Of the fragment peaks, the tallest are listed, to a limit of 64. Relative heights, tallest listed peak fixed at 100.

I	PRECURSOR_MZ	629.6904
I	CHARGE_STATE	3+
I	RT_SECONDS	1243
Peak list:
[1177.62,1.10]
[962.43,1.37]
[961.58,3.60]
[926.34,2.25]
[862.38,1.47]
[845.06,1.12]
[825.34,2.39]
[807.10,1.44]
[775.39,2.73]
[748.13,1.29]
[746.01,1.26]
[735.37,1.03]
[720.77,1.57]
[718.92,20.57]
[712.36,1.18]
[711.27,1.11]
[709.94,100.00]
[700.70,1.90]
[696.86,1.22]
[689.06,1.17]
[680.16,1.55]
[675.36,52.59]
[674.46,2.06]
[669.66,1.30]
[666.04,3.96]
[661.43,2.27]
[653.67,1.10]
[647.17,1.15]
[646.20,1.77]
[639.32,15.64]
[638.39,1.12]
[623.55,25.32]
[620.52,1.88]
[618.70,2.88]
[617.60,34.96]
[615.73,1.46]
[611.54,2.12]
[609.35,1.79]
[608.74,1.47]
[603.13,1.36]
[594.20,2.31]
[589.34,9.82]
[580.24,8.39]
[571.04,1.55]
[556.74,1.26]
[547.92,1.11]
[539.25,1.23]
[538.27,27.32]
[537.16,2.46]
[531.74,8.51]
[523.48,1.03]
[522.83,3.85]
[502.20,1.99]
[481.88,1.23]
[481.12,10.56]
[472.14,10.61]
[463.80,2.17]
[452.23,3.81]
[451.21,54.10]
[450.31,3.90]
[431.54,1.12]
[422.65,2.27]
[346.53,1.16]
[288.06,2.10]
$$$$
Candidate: [iTRAQ8plex]-EIVESVTDATSK[iTRAQ8plex]
P(correct): 0.99
Mods: an iTRAQ 8-plex tag on the N-terminus and an iTRAQ 8-plex tag on K12
Calculated monoisotopic mass: 1886.0458 Da
Bonds covered: 7 of 11
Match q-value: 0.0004
Protein: Phosphatidate cytidylyltransferase (CDS1, P38221)
Location: 15-26
Taxon: Saccharomyces cerevisiae
Precursor neutral mass: 1886.049 Da
Peak annotations: 451.21 is y1+; 452.23 is y1+ isotope; 463.80 is y6++; 472.14 is b6-H2O++; 481.12 is b6++; 522.83 is b7-H2O++; 531.74 is b7++; 538.27 is y2+; 539.25 is y2+ isotope; 580.24 is b8-H2O++; 589.34 is b8++; 623.55 is prec-H2O+++; 639.32 is y3+; 675.36 is b10++; 709.94 is b11-H2O++; 718.92 is b11++; 775.39 is b4+; 825.34 is y5+; 926.34 is y6+; 961.58 is b6+; 962.43 is b6+ isotope

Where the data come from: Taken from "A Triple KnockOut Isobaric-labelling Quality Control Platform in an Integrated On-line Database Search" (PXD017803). Organism: Saccharomyces cerevisiae. The study presents a quality control platform for isobaric-tag (TMTpro) quantification built on a Triple Knock-Out yeast digest standard, in which knockout channels reveal ratio compression from ion interference. Labelled standard digests are acquired with different acquisition methods to compare interference and instrument performance. Yeast digests labelled with TMTpro following the SL-TMT protocol; analysed on Orbitrap Fusion/Fusion Lumos by real-time search SPS-MS3 or high-resolution MS2. For digestion, trypsin was used. Acquired with CID fragmentation. Fragment tolerance: 0.5 m/z.